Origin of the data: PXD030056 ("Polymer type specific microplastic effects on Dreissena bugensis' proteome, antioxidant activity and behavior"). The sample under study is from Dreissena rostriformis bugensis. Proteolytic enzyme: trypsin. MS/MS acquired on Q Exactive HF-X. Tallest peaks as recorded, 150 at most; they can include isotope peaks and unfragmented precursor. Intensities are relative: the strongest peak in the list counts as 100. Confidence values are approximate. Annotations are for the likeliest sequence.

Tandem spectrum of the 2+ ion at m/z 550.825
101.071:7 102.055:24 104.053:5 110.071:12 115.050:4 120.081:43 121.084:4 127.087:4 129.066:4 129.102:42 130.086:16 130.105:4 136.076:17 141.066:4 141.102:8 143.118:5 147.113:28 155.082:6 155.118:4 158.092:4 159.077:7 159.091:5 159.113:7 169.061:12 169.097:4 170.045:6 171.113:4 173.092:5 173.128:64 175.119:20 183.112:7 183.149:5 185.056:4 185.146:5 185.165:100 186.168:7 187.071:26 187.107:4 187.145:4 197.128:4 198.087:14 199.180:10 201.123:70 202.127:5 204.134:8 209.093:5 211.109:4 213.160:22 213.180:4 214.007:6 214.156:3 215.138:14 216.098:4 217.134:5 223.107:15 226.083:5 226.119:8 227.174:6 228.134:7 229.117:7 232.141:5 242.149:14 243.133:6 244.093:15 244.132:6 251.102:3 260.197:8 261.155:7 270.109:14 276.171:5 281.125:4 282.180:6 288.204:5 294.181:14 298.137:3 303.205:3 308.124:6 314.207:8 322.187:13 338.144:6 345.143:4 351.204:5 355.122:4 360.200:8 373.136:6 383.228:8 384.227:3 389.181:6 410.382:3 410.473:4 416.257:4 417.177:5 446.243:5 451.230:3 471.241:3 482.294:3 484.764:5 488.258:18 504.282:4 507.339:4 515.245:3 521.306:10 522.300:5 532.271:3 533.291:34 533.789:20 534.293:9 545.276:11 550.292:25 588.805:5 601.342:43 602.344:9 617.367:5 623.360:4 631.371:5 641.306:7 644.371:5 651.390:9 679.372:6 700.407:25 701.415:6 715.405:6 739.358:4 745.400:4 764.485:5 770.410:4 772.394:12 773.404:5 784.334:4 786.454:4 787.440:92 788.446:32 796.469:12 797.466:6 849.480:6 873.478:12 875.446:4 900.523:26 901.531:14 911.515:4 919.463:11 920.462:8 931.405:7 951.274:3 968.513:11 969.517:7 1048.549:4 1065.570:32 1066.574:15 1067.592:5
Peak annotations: [(101.071, "imm(Q)"), (158.092, "y(1)-17"), (173.128, "a(2)"), (175.119, "y(1)"), (183.112, "b(2)-18"), (201.123, "b(2)"), (202.127, "b(2) M+1"), (232.141, "y(2)"), (314.207, "b(3)"), (360.200, "y(3)"), (383.228, "b(4)-18"), (482.294, "b(5)-18"), (488.258, "y(4)"), (601.342, "y(5)"), (602.344, "y(5) M+1"), (700.407, "y(6)"), (701.415, "y(6) M+1"), (770.410, "y(7)-17"), (787.440, "y(7)"), (788.446, "y(7) M+1"), (900.523, "y(8)"), (901.531, "y(8) M+1")]
ID: SLISVLQQGR
Probability: 0.99
Close rivals: nothing close
Elemental formula: C47H85N15O15 | Monoisotopic mass: 1099.6350 Da | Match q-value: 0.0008
Probable co-eluting peptide: VIEGGEPGDFKNLFK (3+), giving y(1) 147.113, b(2) 213.160, y(2) 294.181, y(4) 521.306, b(8) 739.358, y(6) 796.469, y(9) 1065.570